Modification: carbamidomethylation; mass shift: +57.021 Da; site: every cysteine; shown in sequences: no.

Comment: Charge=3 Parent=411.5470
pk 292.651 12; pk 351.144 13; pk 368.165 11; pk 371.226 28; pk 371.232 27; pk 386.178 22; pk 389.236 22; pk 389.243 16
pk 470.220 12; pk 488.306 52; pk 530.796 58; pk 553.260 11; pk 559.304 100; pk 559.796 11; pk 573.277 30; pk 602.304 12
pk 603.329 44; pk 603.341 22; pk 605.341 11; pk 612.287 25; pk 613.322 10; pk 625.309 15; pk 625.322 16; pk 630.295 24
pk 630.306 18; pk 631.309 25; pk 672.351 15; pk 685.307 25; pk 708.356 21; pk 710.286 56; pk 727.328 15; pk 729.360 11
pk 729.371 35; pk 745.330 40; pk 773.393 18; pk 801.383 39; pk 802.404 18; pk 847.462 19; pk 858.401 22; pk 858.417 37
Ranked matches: {"DGGRPFDVELK": "99%"}
Formula: C54H85N15O18
Calculated monoisotopic mass: 1231.6197 Da
Error: -0.4 ppm
Peaks accounted for: 559.304: y10++; 530.796: y9++; 488.306: y4; 603.329: y5; 745.330: b7; 371.226: y3-H2O; 612.287: b6-H2O; 630.295: b6; 386.178: b4; 389.236: y3; 847.462: y7; 727.328: b7-H2O; 602.304: a6; 368.165: b4-H2O

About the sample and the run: Proteins were digested with trypsin. Tandem mass spectra were obtained on timsTOF HT.